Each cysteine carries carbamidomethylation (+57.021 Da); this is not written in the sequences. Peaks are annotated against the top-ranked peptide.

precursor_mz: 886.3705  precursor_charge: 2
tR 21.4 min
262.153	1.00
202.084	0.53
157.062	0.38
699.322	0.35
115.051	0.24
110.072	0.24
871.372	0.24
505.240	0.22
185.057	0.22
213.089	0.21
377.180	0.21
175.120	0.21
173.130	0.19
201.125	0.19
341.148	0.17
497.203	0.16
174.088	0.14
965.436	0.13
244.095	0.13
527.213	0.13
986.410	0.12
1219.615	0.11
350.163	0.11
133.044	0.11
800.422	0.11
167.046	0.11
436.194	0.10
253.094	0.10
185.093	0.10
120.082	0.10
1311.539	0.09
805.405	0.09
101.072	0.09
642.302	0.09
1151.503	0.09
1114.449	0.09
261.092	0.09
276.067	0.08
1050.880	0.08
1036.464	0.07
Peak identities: 101.072 is imm Q; 133.044 is imm C(cam); 173.130 is a2; 175.120 is y1; 201.125 is b2; 805.405 is y7; 965.436 is y8; 1151.503 is y10; 1311.539 is y11
Putative IDs: {"TVMECDACGMQQSVR": 0.90}
Modified residues: only the fixed ones; Calculated monoisotopic mass: 1770.7157 Da; Mass error: +6.0 ppm; Matched intensity: 16%; Bonds covered: 6 of 14; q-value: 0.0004; Taxon: Homo sapiens; Specificity: one end was not made by the enzyme

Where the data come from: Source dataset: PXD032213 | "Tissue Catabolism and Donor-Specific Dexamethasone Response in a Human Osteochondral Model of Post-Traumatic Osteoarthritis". The sample under study is from Homo sapiens. The sample: material: explant culture medium; clinical group: normal (Collins grade 0-1); treatment: mechanical injury + TNF-alpha/IL-6/sIL-6R; dose: 60% strain impact; 25 ng/mL TNF-alpha + 50 ng/mL IL-6 + 250 ng/mL sIL-6R; time: pooled medium days 3-21; medium: low-glucose phenol red-free DMEM. Cleavage enzyme: trypsin. Instrument = Q Exactive HF-X; fragmentation = HCD.